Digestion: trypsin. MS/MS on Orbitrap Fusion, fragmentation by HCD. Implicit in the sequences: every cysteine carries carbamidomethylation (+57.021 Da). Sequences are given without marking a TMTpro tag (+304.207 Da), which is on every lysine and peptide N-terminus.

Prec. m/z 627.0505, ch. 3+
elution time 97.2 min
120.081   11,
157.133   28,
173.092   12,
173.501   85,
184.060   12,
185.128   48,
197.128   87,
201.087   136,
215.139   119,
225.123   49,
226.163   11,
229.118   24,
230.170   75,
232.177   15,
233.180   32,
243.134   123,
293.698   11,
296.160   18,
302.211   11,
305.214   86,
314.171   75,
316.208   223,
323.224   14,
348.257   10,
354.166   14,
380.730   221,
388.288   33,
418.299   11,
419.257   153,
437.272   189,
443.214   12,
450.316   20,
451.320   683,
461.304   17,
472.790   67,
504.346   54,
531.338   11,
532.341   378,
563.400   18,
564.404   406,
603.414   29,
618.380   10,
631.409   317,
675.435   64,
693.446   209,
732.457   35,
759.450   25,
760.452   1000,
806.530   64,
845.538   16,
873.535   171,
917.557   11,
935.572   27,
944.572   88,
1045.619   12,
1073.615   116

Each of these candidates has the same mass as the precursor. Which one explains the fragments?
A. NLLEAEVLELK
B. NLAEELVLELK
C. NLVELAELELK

NLVELAELELK, labeled C. Count the b and y ions that match: 8 for A, 8 for B and 13 for C.

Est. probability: 99%
Annotation: b4 (760.45), y1 (451.32), y2 (564.40), b2 (532.34), b3 (631.41), y3 (693.45), b5 (873.54), b1 (419.26), int(AE) (201.09), int(EL) (243.13), int(EL-28) (215.14), b7 (1073.62), b6 (944.57), cleaved tag (305.21), int(ELA) (314.17), y4 (806.53), y3-18 (675.44), a2 (504.35), int(EL-18) (225.12), int(LA) (185.13), a4 (732.46), a3 (603.41), int(LA-28) (157.13), y5 (935.57), int(VE) (229.12), int(ELA-18) (296.16), a5 (845.54), int(AE-28) (173.09), int(ELAE) (443.21), a7 (1045.62), y5-18 (917.56), y1^2 (226.16)